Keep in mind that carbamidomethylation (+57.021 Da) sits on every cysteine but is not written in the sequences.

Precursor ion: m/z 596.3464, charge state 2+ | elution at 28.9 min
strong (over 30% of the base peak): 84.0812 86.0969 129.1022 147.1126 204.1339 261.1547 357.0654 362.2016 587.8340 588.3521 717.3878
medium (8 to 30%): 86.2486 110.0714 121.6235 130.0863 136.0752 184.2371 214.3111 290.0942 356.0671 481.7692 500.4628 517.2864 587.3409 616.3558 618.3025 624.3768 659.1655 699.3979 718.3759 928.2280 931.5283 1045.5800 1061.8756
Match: RFVNVTLTGGK [very strong, 99%]
Modified residues: none | Precursor mass error: +0.9 ppm | Matched intensity: 57% | From protein: 40S ribosomal protein S30 (ASPBRDRAFT_190870, A0A1L9V0T8) | Organism: Aspergillus brasiliensis
Peak labels: 84.0812 -> imm(K-NH3); 86.0969 -> imm(L/I); 129.1022 -> y1-H2O; 130.0863 -> y1-NH3; 147.1126 -> y1; 204.1339 -> y2; 261.1547 -> y3; 362.2016 -> y4; 517.2864 -> b4; 587.3409 -> precursor-H2O++; 587.8340 -> precursor-NH3++; 616.3558 -> b5; 699.3979 -> b6-H2O; 931.5283 -> b8; 1045.5800 -> b10

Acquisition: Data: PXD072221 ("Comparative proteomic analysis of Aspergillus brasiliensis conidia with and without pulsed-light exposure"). Species sampled: Aspergillus brasiliensis CBS 101740. Conditions of this sample: strain: CBS 101740; material: conidia; treatment: pulsed light; dose: 1.24 J/cm2. The proteins had been digested by trypsin. Measured on Q Exactive HF.